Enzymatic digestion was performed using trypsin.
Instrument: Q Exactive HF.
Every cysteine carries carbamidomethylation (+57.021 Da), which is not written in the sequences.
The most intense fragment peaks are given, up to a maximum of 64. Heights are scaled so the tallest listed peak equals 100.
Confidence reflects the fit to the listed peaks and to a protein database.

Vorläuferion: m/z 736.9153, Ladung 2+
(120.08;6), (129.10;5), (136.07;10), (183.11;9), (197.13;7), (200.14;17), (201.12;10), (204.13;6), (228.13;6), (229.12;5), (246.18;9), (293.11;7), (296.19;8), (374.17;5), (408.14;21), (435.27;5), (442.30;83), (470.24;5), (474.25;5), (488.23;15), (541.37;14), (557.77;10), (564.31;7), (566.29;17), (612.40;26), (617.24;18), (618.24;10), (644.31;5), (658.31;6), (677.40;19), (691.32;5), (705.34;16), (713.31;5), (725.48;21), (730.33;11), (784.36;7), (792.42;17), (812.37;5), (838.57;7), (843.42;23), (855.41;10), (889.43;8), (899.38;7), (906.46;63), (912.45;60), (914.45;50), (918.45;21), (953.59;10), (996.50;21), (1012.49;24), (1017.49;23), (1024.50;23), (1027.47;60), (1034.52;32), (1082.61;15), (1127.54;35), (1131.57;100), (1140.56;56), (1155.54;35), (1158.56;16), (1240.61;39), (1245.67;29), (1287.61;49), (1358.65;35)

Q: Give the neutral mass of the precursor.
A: The calculation (m/z − 1.00728) × 2 returns 1471.816 Da.

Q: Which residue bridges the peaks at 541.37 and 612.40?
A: The peaks are 71.03 apart, matching alanine (A) with residue mass 71.04.

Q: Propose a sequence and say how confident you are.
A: QVYEDLLAVPVVK (99%)

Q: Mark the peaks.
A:
y1-H2O	129.10
immonium Y	136.07
a2	200.14
b2	228.13
y2	246.18
int VPV	296.19
b3-NH3	374.17
int YED	408.14
y4	442.30
y5	541.37
y6	612.40
b5-NH3	618.24
y7	725.48
b6-H2O	730.33
y8	838.57
b7-H2O	843.42
b8-H2O	914.45
y9	953.59

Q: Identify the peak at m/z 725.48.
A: mz=725.48; ion=y7; description=the last 7 residues (LAVPVVK), charge 1+

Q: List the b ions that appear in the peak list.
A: b2.

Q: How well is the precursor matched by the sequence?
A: The m/z calculates to 736.9216, so the error is -8.5 ppm.